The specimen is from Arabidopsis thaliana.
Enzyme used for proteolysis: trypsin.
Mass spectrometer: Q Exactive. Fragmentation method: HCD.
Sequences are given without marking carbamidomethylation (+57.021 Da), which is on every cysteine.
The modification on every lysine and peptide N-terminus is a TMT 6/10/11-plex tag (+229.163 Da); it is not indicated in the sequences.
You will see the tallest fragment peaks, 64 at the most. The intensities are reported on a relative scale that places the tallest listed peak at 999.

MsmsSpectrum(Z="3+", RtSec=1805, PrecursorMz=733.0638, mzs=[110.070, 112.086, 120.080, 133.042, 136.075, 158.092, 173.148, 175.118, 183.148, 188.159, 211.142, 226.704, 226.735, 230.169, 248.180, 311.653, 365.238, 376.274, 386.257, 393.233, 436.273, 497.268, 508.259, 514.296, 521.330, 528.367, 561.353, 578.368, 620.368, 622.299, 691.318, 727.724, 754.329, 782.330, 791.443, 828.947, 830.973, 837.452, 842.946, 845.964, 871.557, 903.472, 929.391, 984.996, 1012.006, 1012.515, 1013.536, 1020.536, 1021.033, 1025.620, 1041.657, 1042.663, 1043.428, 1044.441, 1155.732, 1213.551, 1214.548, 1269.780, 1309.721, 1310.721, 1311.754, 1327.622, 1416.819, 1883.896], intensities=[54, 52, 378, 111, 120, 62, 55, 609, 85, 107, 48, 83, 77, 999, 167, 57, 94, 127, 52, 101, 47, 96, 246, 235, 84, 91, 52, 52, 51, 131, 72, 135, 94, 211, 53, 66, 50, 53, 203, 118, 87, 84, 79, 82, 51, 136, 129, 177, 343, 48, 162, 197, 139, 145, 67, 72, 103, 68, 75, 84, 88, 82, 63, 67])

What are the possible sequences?
YDNCFNLGIKPIER
Confidence: firm

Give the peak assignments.
112.086 → R-NH3 immonium
120.080 → F immonium
133.042 → C(cam) immonium
136.075 → Y immonium
158.092 → y1-NH3
175.118 → y1
230.169 → intact tag
365.238 → a1
393.233 → b1
436.273 → y5++
497.268 → y4-NH3
508.259 → b2
514.296 → y4
521.330 → y7++
528.367 → int(GIK)
622.299 → b3
754.329 → a4
782.330 → b4
871.557 → y5
929.391 → b5
1041.657 → y7
1042.663 → y7 iso1
1043.428 → b6
1044.441 → b6 iso1
1213.551 → b8
1214.548 → b8 iso1

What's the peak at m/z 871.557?
That's y5 at m/z 871.557, in other words the last 5 residues (KPIER), charge 1+.

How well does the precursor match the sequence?
The theoretical m/z is 733.0662, which gives an error of -3.2 ppm.

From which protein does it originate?
Alpha-galactosidase 3 (AGAL3, Q8VXZ7), residues 192 to 205; it is shared, with other genes numbering 3.

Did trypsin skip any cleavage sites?
No missed cleavages.